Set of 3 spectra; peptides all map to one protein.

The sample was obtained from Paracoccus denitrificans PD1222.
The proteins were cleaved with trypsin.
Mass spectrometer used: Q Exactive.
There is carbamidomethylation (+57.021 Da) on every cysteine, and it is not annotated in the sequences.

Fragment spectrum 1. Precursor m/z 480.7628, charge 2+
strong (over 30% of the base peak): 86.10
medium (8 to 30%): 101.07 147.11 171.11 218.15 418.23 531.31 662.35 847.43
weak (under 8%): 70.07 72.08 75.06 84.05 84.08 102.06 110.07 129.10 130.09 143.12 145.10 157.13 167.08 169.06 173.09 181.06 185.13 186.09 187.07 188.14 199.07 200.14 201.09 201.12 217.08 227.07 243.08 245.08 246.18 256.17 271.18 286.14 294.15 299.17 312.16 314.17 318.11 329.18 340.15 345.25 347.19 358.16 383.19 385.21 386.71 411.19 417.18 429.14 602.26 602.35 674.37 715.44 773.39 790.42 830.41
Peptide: LGQMGEVVK, confident
Marked peaks:
* 147.11 = y1+
* 246.18 = y2+
* 345.25 = y3+
* 531.31 = y5+
* 662.35 = y6+
* 790.42 = y7+
* 847.43 = y8+
* 171.11 = b2+
* 299.17 = b3+
* 129.10 = y1-H2O+
* 130.09 = y1-NH3+
* 773.39 = y7-NH3+
* 386.71 = y7-H2O++
* 830.41 = y8-NH3+
* 143.12 = a2+
* 271.18 = a3+
* 169.06 = int GE-H2O
* 186.09 = int GQ
* 187.07 = int GE
* 286.14 = int GEV
* 318.11 = int MGE
* 385.21 = int GEVV
* 417.18 = int MGEV
* 72.08 = immonium V
* 84.05 = immonium E-H2O
* 84.08 = immonium K-NH3
* 86.10 = immonium L/I
* 101.07 = immonium Q
* 102.06 = immonium E

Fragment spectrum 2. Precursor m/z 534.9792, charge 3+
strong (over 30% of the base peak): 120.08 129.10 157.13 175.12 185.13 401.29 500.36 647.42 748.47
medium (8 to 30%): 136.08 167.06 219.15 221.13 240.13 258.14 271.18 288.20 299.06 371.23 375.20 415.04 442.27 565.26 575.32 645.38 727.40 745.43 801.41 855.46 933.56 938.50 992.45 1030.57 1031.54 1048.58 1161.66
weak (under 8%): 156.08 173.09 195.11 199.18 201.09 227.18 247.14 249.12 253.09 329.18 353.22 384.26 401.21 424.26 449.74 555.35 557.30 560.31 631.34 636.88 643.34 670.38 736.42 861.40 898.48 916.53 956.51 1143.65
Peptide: IAEKLDGQTFVIIR, confident
Marked peaks:
* 175.12 = y1+
* 288.20 = y2+
* 401.29 = y3+
* 500.36 = y4+
* 647.42 = y5+
* 748.47 = y6+
* 933.56 = y8+
* 1048.58 = y9+
* 1161.66 = y10+
* 645.38 = y11++
* 745.43 = y13++
* 185.13 = b2+
* 442.27 = b4+
* 555.35 = b5+
* 670.38 = b6+
* 727.40 = b7+
* 855.46 = b8+
* 956.51 = b9+
* 271.18 = y2-NH3+
* 384.26 = y3-NH3+
* 916.53 = y8-NH3+
* 1030.57 = y9-H2O+
* 1031.54 = y9-NH3+
* 1143.65 = y10-H2O+
* 736.42 = y13-H2O++
* 424.26 = b4-H2O+
* 938.50 = b9-H2O+
* 157.13 = a2+
* 173.09 = int AE-CO
* 199.18 = int II-CO
* 201.09 = int AE
* 219.15 = int FV-CO
* 221.13 = int TF-CO
* 227.18 = int II
* 240.13 = int EK-H2O
* 247.14 = int FV
* 249.12 = int TF
* 258.14 = int EK
* 329.18 = int AEK
* 353.22 = int EKL-H2O
* 371.23 = int EKL
* 120.08 = immonium F

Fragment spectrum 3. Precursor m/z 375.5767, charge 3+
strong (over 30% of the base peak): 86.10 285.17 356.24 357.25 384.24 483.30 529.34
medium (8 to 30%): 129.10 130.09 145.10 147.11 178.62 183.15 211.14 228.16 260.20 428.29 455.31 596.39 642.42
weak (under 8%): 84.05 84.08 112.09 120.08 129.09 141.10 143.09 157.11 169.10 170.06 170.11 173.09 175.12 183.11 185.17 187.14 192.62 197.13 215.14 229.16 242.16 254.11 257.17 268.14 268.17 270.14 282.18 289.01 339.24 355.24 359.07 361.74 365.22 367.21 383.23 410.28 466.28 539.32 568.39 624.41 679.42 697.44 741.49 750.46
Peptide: RQVVLTAPIK, confident
Marked peaks:
* 147.11 = y1+
* 260.20 = y2+
* 357.25 = y3+
* 428.29 = y4+
* 529.34 = y5+
* 642.42 = y6+
* 741.49 = y7+
* 285.17 = b2+
* 143.09 = b2++
* 384.24 = b3+
* 192.62 = b3++
* 483.30 = b4+
* 242.16 = b4++
* 596.39 = b5+
* 697.44 = b6+
* 129.10 = y1-H2O+
* 130.09 = y1-NH3+
* 339.24 = y3-H2O+
* 410.28 = y4-H2O+
* 624.41 = y6-H2O+
* 268.14 = b2-NH3+
* 367.21 = b3-NH3+
* 466.28 = b4-NH3+
* 679.42 = b6-H2O+
* 750.46 = b7-H2O+
* 257.17 = a2+
* 356.24 = a3+
* 455.31 = a4+
* 568.39 = a5+
* 141.10 = int AP-CO
* 145.10 = int TA-CO
* 169.10 = int AP
* 173.09 = int TA
* 183.15 = int PI-CO
* 187.14 = int LT-CO
* 197.13 = int LT-H2O
* 211.14 = int PI
* 215.14 = int LT
* 270.14 = int TAP
* 282.18 = int API
* 84.05 = immonium Q-NH3
* 84.08 = immonium K-NH3
* 86.10 = immonium L/I
* 112.09 = immonium R-NH3

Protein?
Large ribosomal subunit protein bL9 (rplI, A1B0F6).

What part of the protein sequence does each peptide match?
LGQMGEVVK (12-20), IAEKLDGQTFVIIR (68-81), RQVVLTAPIK (112-121).

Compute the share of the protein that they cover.
Coverage 17% (33/194 residues).